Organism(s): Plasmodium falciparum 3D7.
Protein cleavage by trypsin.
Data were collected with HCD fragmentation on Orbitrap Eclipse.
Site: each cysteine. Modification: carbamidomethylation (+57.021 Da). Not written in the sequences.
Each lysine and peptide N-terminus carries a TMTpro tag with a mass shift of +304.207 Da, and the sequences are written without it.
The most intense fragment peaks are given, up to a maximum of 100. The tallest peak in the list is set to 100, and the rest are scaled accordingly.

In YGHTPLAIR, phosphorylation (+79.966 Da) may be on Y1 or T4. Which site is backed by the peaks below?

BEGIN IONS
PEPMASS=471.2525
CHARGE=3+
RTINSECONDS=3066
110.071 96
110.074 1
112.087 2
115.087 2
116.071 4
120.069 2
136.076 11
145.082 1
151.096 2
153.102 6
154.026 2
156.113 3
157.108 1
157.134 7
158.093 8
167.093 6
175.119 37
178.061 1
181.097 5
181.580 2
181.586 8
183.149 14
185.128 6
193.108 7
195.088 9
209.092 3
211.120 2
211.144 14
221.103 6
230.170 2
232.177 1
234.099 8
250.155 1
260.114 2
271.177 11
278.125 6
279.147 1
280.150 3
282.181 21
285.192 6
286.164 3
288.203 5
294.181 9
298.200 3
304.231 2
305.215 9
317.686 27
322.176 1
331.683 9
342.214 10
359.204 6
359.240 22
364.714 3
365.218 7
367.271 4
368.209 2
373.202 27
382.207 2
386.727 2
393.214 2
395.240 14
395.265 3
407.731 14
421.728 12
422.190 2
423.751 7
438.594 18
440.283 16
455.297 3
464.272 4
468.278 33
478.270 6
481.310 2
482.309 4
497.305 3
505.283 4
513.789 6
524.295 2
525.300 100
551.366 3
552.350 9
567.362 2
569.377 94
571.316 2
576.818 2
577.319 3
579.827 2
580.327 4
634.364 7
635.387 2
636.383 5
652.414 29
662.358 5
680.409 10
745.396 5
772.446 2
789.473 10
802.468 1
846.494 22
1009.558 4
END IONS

It sits on T4: YGHT(+79.97)PLAIR. Modification at T4 explains b3^2 at 331.683, b1 at 468.278 and b2 at 525.300; modification at Y1 does not.

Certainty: 99%
Explained peaks: imm H (110.071) | imm R-NH3 (112.087) | imm Y (136.076) | y1-H2O (157.108) | int. LA-CO (157.134) | y1-NH3 (158.093) | int. GH-CO (167.093) | y1 (175.119) | int. PL-CO (183.149) | int. LA (185.128) | int. GH (195.088) | int. PL (211.144) | y2-NH3 (271.177) | int. PLA (282.181) | y5^2 (285.192) | y2 (288.203) | whole tag (305.215) | b3^2 (331.683) | y3-NH3 (342.214) | y3 (359.240) | b4-H3PO4^2 (373.202) | y7-H3PO4^2 (395.240) | int. PLAI (395.265) | b5-H3PO4^2 (421.728) | b4^2 (422.190) | y8-H3PO4^2 (423.751) | parent-H3PO4^3 (438.594) | a1 (440.283) | y4-NH3 (455.297) | b1 (468.278) | b6-H3PO4^2 (478.270) | a2 (497.305) | b7-H3PO4^2 (513.789) | b2 (525.300) | y5-NH3 (552.350) | y5 (569.377) | a3 (634.364) | y6-H3PO4 (652.414) | b3 (662.358) | b4-H3PO4 (745.396) | y7-H3PO4 (789.473) | y8-H3PO4 (846.494)